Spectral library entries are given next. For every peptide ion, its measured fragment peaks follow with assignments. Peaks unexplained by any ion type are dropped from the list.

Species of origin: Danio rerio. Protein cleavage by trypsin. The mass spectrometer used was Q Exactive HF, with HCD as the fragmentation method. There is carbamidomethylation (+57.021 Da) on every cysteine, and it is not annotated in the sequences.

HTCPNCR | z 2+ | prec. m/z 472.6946
110.0719 1.00 = imm H
112.0876 0.02 = imm R-17
158.0927 0.02 = y1-17
175.1192 0.07 = y1
211.1197 0.07 = a2
212.1028 0.01 = int. PN
221.1041 0.03 = b2-18
239.1145 0.23 = b2
262.0864 0.02 = int. TC
318.1244 0.03 = y2-17
335.1506 0.02 = y2
372.1326 0.02 = int. CPN
381.1349 0.02 = b3-18
399.1440 0.02 = b3
432.1636 0.02 = y3-17
449.1917 0.01 = y3
463.6906 0.56 = prec-18^2
529.2212 0.07 = y4-17
546.2463 0.32 = y4
592.2303 0.02 = b5-18
610.2409 0.01 = b5
689.2530 0.04 = y5-17
706.2775 0.48 = y5
789.3125 0.03 = y6-18
790.3036 0.02 = y6-17
807.3257 0.54 = y6
Est. probability: 0.99